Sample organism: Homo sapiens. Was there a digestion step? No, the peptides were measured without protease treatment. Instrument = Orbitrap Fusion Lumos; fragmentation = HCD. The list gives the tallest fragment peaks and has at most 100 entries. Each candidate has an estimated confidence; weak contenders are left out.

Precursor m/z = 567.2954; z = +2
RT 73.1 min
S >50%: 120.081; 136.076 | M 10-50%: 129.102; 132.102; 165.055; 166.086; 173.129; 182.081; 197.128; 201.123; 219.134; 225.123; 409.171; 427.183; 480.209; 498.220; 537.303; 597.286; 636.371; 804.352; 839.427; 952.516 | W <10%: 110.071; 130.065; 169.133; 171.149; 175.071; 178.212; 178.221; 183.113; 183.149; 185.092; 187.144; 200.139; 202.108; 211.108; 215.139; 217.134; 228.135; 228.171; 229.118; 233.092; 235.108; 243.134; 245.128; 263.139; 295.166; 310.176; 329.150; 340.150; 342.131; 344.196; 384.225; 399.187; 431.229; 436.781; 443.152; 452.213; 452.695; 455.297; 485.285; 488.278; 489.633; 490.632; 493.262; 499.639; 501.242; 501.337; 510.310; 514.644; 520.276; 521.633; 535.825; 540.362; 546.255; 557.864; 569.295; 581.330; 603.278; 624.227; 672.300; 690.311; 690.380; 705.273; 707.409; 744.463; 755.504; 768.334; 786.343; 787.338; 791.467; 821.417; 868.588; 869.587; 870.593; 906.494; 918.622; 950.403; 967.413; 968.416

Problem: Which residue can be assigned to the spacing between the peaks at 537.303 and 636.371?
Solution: Observed difference: 99.068. Matching residue: valine (V). Residue mass: 99.068.

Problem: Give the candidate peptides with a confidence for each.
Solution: [Gln->pyro-Glu]-QLDSAVKNLY
Match confidence: 0.99

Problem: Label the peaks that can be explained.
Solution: 182.081 y1, 295.166 y2, 537.303 y4, 636.371 y5, 707.409 y6, 225.123 b2, 340.150 b3, 427.183 b4, 498.220 b5, 597.286 b6, 839.427 b8, 952.516 b9, 520.276 y4-NH3, 310.176 y5-NH3^2, 690.380 y6-NH3, 409.171 b4-H2O, 480.209 b5-H2O, 821.417 b8-H2O, 197.128 a2, 399.187 a4, 569.295 a6, 455.297 int. VKNL, 136.076 Y immonium

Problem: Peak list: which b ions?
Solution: b2, b3, b4, b5, b6, b8 and b9.

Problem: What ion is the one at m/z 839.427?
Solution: At m/z 839.427 the ion is b8, which denotes the first 8 residues (QLDSAVKN), charge 1+.